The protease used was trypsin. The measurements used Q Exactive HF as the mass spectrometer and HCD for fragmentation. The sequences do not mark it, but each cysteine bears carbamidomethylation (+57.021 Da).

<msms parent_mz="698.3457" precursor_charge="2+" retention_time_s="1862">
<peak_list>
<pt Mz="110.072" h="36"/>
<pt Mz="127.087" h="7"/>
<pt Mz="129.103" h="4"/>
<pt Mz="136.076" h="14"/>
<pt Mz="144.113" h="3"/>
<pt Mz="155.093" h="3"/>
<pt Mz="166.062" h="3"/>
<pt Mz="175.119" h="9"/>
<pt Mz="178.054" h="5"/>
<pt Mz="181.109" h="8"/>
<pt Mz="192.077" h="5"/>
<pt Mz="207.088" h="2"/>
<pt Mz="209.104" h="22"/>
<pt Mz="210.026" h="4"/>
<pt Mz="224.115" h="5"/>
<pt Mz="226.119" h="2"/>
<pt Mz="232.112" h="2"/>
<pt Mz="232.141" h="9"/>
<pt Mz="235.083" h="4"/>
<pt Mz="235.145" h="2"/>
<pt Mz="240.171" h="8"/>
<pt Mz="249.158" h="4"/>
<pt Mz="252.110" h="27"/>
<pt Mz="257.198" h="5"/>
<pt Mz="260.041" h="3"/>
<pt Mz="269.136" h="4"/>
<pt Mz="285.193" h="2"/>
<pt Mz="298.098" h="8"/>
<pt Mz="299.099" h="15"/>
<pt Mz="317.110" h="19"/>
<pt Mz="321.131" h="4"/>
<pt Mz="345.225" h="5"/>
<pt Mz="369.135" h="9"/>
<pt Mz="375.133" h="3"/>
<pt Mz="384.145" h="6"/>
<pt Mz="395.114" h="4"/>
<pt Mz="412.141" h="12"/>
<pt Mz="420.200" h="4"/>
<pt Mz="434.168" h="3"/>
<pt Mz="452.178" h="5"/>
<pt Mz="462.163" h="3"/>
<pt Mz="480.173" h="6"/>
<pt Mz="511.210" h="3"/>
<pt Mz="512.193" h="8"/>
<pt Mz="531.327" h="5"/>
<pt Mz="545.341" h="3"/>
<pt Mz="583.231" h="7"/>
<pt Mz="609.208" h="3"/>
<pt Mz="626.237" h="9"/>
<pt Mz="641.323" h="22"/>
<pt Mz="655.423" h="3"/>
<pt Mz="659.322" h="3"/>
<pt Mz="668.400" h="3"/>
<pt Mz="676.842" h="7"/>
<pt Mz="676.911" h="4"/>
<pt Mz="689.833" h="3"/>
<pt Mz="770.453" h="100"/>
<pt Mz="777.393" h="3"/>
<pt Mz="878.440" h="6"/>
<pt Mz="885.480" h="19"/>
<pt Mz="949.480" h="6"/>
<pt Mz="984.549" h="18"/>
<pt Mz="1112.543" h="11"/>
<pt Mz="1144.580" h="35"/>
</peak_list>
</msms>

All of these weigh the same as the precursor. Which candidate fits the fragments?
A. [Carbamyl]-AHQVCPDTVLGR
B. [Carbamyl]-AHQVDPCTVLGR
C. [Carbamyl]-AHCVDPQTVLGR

Option C.

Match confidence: highly likely, 85%
Peak annotations: 110.072 = H immonium, 175.119 = y1, 224.115 = a2, 226.119 = int. PQ, 232.141 = y2, 252.110 = b2, 298.098 = int. HC, 345.225 = y3, 375.133 = int. CVD, 384.145 = a3, 412.141 = b3, 511.210 = b4, 512.193 = int. HCVD, 545.341 = y5, 626.237 = b5, 641.323 = y11++, 689.833 = p-NH3++, 770.453 = y7, 885.480 = y8, 984.549 = y9, 1144.580 = y10